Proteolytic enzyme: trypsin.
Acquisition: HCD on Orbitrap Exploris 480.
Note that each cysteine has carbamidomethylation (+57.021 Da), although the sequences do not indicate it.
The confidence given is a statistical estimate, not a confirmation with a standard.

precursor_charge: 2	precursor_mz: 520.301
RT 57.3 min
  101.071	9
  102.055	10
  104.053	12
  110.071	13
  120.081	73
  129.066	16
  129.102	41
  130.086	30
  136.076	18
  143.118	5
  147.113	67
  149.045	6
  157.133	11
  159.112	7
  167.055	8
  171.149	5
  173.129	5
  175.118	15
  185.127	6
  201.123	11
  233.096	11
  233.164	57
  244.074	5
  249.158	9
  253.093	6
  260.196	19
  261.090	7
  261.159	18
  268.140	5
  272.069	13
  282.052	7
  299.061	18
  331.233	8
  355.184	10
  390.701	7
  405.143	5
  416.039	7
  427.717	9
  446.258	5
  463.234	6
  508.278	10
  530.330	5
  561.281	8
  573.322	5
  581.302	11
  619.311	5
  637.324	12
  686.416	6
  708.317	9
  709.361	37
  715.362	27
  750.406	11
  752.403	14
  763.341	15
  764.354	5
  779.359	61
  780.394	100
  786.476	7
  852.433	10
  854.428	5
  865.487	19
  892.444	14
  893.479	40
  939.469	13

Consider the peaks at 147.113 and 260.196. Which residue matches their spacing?
The spacing of 113.083 matches leucine or isoleucine (L/I), whose residue mass is 113.084.

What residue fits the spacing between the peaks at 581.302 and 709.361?
The gap is 128.059, which matches glutamine (Q), residue mass 128.059.

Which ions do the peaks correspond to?
101.071,immonium Q
102.055,immonium E
129.102,y1-H2O
130.086,y1-NH3
147.113,y1
260.196,y2
268.140,b2
331.233,y3
355.184,b6 2+
390.701,b7 2+
530.330,y5
581.302,b5
709.361,b6
752.403,a7
780.394,b7
865.487,a8
893.479,b8

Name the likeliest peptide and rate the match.
1) [Gln->pyro-Glu]-QRELAQAIK (prob. 99%)

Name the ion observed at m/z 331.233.
Identity of m/z 331.233: y3 - the last 3 residues (AIK), charge 1+.

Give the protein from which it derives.
Small ribosomal subunit protein bS18 (rpsR, Q1MJ11, Rhizobium johnstonii), residues 61 to 69.

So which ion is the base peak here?
The ion at m/z 780.394 is b7, corresponding to the first 7 residues (QRELAQA), charge 1+.